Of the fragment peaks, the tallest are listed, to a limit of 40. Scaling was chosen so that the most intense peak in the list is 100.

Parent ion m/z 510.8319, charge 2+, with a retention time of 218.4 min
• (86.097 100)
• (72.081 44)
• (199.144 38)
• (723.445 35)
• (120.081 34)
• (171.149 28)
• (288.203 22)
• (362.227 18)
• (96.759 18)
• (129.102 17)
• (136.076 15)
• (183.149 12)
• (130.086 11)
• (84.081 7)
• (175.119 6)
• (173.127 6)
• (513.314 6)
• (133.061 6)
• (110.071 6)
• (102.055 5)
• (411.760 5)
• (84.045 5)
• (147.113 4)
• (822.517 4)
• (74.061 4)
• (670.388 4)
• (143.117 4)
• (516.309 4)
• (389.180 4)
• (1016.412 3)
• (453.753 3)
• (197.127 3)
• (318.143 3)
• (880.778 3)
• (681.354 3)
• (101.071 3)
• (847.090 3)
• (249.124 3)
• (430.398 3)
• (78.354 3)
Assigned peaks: {"175.12": "y1 +R", "513.31": "y4 +QLP", "723.45": "y6 +PI", "362.23": "y6^2", "822.52": "y7 +V", "411.76": "y7^2", "199.14": "b2 +VV", "171.15": "a2", "197.13": "int VP", "72.08": "immonium V", "84.05": "immonium Q-NH3", "86.10": "immonium L/I", "101.07": "immonium Q"}
Top candidate: VVVPIQLPR, very likely
Calculated monoisotopic mass: 1019.6492 Da; Cleavages seen: 4 of 8; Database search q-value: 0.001; Neutral mass: 1019.649 Da

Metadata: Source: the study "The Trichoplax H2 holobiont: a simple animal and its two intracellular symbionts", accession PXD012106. Sample species: Trichoplax sp. H2. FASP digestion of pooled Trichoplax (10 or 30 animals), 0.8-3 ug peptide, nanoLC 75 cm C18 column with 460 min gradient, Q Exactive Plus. Sample conditions: material: whole animals. Proteins were cut into peptides with trypsin. The spectra were recorded with HCD fragmentation.